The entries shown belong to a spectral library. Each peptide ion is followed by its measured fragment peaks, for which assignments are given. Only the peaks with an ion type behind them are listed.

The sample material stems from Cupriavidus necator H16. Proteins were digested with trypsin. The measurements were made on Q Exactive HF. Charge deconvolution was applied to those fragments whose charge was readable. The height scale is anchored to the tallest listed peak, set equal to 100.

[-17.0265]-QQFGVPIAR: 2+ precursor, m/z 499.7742
456.293 100.0 "y4"
120.081 86.3 "immonium F"
387.167 30.1 "b3"
240.098 29.9 "b2"
175.119 24.7 "y1"
444.188 17.1 "b4"
183.149 16.7 "PI-CO internal"
612.383 12.4 "y6"
205.098 10.7 "FG internal"
229.129 8.2 "y2-NH3"
439.266 8.2 "y4-NH3"
212.104 7.8 "a2"
759.448 7.8 "y7"
211.144 6.7 "PI internal"
359.172 6.3 "a3"
246.155 5.8 "y2"
282.180 3.1 "PIA internal"
177.102 2.8 "FG-CO internal"
Confidence: 99%

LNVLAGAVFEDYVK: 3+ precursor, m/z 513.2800
120.081 100.0 "immonium F"
147.113 18.4 "y1"
800.382 17.7 "y6"
228.135 16.8 "b2"
392.145 13.2 "FED internal"
136.076 13.1 "immonium Y"
653.312 9.8 "y5"
129.103 9.1 "y1-H2O"
246.182 9.1 "y2"
524.272 8.6 "y4"
130.087 7.5 "y1-NH3"
327.204 7.2 "b3"
409.248 6.3 "y3"
249.124 6.3 "FE-CO internal"
277.119 6.0 "FE internal"
186.124 5.6 "NV-CO internal"
245.078 4.7 "ED internal"
279.098 4.6 "DY internal"
102.056 4.6 "immonium E"
408.141 4.3 "EDY internal"
211.109 4.0 "b2-NH3"
200.105 3.9 "AGA internal"
555.209 3.7 "FEDY internal"
251.104 3.6 "DY-CO internal"
185.166 3.6 "VL-CO internal"
214.118 3.3 "NV internal"
200.141 3.3 "a2"
242.149 3.3 "LAG internal"
313.189 3.1 "LAGA internal"
568.349 3.0 "b6"
213.160 3.0 "VL internal"
299.172 2.9 "AGAV internal"
622.356 2.7 "b7-NH3"
899.456 2.6 "y7"
Confidence: 99%

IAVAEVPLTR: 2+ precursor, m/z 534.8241
185.129 100.0 "b2"
157.134 57.1 "a2"
785.446 56.1 "y7"
486.305 37.3 "y4"
884.515 35.6 "y8"
714.414 30.9 "y6"
175.119 21.8 "y1"
585.372 21.5 "y5"
102.055 13.5 "immonium E"
284.194 12.3 "b3"
Confidence: 99%

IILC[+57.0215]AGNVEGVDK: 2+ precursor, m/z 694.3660
199.181 100.0 "a2"
227.175 66.0 "b2"
888.443 25.9 "y9"
1161.552 25.4 "y11"
1048.473 22.4 "y10"
817.408 18.1 "y8"
418.230 17.7 "y4"
262.142 16.0 "y2"
129.103 13.5 "y1-H2O"
274.122 12.0 "LC[+57.0215] internal"
147.113 10.8 "y1"
547.272 9.5 "y5"
133.043 7.8 "immonium C(cam)"
246.128 6.7 "LC[+57.0215]-CO internal"
130.087 4.9 "y1-NH3"
204.081 4.8 "C[+57.0215]A-CO internal"
340.259 4.8 "b3"
232.075 4.7 "C[+57.0215]A internal"
345.159 3.8 "LC[+57.0215]A internal"
646.337 3.7 "y6"
529.263 3.3 "y5-H2O"
361.210 2.9 "y3"
289.096 2.4 "C[+57.0215]AG internal"
243.109 2.3 "AGN internal"
387.207 2.3 "ILC[+57.0215] internal"
244.130 2.2 "y2-H2O"
342.178 2.1 "AGNV internal"
403.139 1.9 "C[+57.0215]AGN internal"
400.181 1.8 "GNVE internal"
1031.453 1.5 "y10-NH3"
Confidence: 99%

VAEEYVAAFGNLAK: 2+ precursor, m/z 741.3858
171.113 100.0 "b2"
143.118 71.4 "a2"
791.438 57.1 "y8"
136.076 42.0 "immonium Y"
201.087 40.7 "AE internal"
259.093 31.9 "EE internal"
890.514 31.8 "y9"
300.155 30.2 "b3"
330.130 27.7 "AEE internal"
720.402 26.7 "y7"
649.367 25.6 "y6"
1053.566 23.3 "y10"
218.150 23.0 "y2"
129.102 20.9 "y1-H2O"
147.113 20.7 "y1"
120.081 20.0 "immonium F"
502.300 20.0 "y5"
102.055 19.7 "immonium E"
173.093 14.7 "AE-CO internal"
429.199 13.9 "b4"
493.194 13.8 "AEEY internal"
130.086 12.6 "y1-NH3"
231.098 12.4 "EE-CO internal"
241.082 11.7 "EE-H2O internal"
293.115 11.6 "EY internal"
422.156 10.7 "EEY internal"
235.145 9.8 "YV-CO internal"
319.141 9.5 "FGN internal"
374.172 9.0 "EYV-H2O internal"
404.145 8.3 "EEY-H2O internal"
445.278 8.1 "y4"
265.118 8.0 "EY-CO internal"
331.234 7.7 "y3"
263.138 7.7 "YV internal"
1182.606 6.8 "y11"
564.268 6.5 "a5"
392.181 6.3 "EYV internal"
285.155 6.2 "GNL internal"
390.179 5.8 "AFGN internal"
592.263 4.7 "b5"
201.123 4.4 "y2-NH3"
Confidence: 99%